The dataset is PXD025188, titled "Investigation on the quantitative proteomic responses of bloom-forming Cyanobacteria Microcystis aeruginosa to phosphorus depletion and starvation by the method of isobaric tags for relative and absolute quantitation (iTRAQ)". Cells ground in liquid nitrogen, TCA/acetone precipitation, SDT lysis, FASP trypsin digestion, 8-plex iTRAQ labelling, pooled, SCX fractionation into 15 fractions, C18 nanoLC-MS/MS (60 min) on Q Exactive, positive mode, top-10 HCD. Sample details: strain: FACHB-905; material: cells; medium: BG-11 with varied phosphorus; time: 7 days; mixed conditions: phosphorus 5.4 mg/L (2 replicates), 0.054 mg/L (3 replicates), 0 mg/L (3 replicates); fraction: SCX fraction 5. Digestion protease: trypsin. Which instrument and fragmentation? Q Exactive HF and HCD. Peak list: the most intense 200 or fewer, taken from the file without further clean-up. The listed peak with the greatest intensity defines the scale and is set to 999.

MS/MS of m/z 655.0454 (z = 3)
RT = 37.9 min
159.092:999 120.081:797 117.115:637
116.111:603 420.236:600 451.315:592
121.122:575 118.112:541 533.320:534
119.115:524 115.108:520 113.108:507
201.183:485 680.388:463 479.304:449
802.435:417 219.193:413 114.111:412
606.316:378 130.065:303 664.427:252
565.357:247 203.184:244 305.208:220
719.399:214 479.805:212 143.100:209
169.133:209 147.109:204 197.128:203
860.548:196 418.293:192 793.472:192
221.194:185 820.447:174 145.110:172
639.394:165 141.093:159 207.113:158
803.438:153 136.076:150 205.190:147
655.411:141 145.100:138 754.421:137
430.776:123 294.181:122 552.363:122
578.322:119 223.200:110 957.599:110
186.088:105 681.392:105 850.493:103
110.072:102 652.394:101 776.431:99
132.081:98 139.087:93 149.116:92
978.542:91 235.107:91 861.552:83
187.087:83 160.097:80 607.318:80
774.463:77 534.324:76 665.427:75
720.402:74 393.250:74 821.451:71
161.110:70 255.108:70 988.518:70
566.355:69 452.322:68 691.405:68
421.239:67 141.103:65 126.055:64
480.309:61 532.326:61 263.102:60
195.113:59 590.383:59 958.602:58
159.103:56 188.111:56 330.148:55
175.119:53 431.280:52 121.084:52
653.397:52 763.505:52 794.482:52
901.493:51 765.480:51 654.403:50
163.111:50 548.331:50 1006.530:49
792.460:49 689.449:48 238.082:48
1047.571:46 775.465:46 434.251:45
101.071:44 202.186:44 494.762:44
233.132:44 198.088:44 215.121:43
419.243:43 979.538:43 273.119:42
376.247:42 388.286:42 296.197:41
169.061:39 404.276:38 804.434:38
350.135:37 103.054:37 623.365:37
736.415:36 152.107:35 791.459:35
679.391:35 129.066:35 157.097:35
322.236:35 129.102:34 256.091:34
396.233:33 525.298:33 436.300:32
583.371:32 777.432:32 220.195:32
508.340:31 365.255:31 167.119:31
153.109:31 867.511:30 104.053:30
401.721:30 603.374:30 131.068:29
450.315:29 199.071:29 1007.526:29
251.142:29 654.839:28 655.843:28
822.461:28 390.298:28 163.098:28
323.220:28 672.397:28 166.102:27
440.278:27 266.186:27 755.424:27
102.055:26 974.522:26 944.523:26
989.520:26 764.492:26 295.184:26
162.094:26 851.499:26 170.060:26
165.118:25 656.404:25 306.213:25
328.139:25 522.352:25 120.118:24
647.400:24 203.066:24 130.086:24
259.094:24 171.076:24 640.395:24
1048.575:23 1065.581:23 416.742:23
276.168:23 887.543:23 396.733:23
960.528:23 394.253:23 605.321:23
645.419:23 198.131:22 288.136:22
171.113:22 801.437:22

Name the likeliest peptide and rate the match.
{"[iTRAQ8plex]-DWITWPPVVNK[iTRAQ8plex]": "99%"}

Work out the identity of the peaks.
W immonium (159.092), tag reporter (117.115), tag reporter (116.111), b1 (420.236), y1 (451.315), tag reporter (121.122), tag reporter (118.112), tag reporter (119.115), tag reporter (115.108), tag reporter (113.108), y6^2+ (479.304), b4-H2O (802.435), tag reporter (114.111), b2 (606.316), y3 (664.427), y2 (565.357), whole tag (305.208), b3 (719.399), y6^2+ isotope (479.805), y5 (860.548), b4 (820.447), b4-H2O isotope (803.438), y5^2+ (430.776), internal PPV (294.181), a2 (578.322), y6 (957.599), y5 isotope (861.552), W immonium isotope (160.097), b2 isotope (607.318), y3 isotope (665.427), b3 isotope (720.402), internal PPVV (393.250), b4 isotope (821.451), b5-H2O (988.518), y1 isotope (452.322), a3 (691.405), b1 isotope (421.239), y6^2+ 2nd isotope (480.309), y6 isotope (958.602), y5^2+ isotope (431.280), y4 (763.505), y2-NH3 (548.331), b5 (1006.530), internal PVV (296.197), b4-H2O 2nd isotope (804.434), b5 isotope (1007.526), b4 2nd isotope (822.461), b5-H2O isotope (989.520), internal PPV isotope (295.184), whole tag isotope (306.213), tag reporter (120.118), y3-NH3 (647.400), internal PPVV isotope (394.253)
Probable co-eluting peptide: [iTRAQ8plex]-LDFIGQSFDSTK[iTRAQ8plex], charge 3, m/z 656.03; its peaks: b2 (533.320), y2 (552.363), y3 (639.394), b3 (680.388), y4 (754.421), b4 (793.472), b5 (850.493), y5 (901.493), b7 (1065.581)